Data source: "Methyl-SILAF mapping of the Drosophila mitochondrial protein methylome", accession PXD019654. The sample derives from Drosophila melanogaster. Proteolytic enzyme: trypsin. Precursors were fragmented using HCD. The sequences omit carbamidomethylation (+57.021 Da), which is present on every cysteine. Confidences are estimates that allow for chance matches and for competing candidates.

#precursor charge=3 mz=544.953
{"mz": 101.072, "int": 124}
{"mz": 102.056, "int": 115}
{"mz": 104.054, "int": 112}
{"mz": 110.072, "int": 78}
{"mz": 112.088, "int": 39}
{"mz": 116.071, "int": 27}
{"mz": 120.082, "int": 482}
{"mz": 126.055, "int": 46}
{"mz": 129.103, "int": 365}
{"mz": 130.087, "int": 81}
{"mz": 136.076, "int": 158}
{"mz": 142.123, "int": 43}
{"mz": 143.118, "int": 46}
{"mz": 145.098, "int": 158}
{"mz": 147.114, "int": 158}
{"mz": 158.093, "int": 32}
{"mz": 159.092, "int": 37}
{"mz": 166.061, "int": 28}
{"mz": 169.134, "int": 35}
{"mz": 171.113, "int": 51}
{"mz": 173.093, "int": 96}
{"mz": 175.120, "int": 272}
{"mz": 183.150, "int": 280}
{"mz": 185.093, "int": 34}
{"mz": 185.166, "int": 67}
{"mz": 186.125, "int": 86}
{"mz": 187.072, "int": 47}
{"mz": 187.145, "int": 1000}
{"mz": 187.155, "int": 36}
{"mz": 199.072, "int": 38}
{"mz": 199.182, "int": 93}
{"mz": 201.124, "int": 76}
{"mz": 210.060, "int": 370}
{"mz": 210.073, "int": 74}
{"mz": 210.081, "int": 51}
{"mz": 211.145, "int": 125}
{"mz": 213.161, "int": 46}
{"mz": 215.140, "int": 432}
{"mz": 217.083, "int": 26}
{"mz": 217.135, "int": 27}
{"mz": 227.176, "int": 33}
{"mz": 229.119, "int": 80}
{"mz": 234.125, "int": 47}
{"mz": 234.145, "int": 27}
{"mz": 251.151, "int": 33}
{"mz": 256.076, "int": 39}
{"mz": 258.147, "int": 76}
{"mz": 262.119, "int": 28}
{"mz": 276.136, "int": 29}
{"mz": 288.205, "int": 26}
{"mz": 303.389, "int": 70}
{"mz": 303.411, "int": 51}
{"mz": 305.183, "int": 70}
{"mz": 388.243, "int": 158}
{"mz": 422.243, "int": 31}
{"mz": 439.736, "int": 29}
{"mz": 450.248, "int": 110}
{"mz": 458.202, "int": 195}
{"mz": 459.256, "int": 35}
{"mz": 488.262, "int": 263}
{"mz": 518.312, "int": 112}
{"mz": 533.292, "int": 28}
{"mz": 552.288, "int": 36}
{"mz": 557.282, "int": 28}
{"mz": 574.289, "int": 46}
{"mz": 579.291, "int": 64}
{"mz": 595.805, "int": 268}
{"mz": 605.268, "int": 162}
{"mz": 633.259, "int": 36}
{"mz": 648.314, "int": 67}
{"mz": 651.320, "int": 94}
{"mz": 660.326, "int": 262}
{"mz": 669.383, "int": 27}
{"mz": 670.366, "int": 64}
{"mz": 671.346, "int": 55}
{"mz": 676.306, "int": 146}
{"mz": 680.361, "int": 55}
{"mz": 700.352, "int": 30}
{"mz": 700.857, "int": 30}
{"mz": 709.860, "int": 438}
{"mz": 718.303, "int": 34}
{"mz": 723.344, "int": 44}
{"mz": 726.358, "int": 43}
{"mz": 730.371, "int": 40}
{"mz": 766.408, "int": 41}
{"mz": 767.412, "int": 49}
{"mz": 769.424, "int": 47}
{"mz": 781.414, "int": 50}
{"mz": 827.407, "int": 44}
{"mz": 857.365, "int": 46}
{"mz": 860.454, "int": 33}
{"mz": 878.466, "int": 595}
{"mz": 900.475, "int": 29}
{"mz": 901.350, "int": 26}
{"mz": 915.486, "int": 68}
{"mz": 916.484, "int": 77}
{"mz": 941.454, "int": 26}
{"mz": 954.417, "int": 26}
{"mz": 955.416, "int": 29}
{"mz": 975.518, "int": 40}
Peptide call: TLVESGEMVLADGRR
Conf.: near certain
Close rivals: none
Modified residues: none
Theoretical neutral mass: 1631.8301 Da
Intensity explained: 35%
Backbone bonds with an ion: 8 of 14
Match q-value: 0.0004
Measured neutral mass: 1631.837 Da
Order not fixed by the main ion series: G6-E7, M8-D12, G13-R14
Peak assignments: immonium E 102.06, immonium M 104.05, immonium R-NH3 112.09, y1-NH3 158.09, y1 175.12, a2 187.15, b2 215.14, y3 388.24, y8-H2O^2+ 450.25, y8^2+ 459.26, y10^2+ 552.29, y5-NH3 557.28, y11^2+ 595.81, y12-H2O^2+ 651.32, y12^2+ 660.33, y6-H2O 669.38, y6-NH3 670.37, y13-H2O^2+ 700.86, y13^2+ 709.86, y14^2+ 766.41, y8-NH3 900.48